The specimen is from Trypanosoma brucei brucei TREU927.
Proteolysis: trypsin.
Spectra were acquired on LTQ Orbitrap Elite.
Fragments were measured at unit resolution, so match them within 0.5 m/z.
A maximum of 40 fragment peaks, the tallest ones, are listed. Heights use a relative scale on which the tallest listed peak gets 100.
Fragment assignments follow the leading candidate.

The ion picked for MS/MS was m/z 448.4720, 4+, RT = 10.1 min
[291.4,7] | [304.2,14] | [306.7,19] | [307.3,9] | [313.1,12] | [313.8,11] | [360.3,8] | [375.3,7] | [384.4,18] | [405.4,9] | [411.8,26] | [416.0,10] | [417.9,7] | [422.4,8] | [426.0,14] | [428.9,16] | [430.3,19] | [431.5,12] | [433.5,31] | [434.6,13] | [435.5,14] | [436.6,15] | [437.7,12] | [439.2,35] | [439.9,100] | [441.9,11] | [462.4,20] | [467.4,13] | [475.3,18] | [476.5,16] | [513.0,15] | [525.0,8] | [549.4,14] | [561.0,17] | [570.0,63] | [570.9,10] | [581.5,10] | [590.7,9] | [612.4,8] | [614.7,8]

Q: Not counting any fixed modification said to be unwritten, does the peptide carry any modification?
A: Yes, namely cyclisation to pyroglutamate on the N-terminus.

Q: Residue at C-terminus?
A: Arginine, symbol R.

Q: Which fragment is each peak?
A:
360.3  y(3)+
475.3  y(4)+
612.4  y(5)+
411.8  y(7)++
462.4  y(8)++
513.0  y(9)++
570.0  y(10)++
384.4  b(6)++
439.9  b(11)+++
525.0  b(9)-H2O++

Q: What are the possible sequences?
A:
- (-17.03)-QRHTFNTTPLHDANR (high)

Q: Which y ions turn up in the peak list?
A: y3, y4, y5, y7, y8, y9 and y10.

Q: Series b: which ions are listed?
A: b6 and b11.

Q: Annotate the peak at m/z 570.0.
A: m/z 570.0 corresponds to y(10)++, i.e. the last 10 residues (NTTPLHDANR), charge 2+.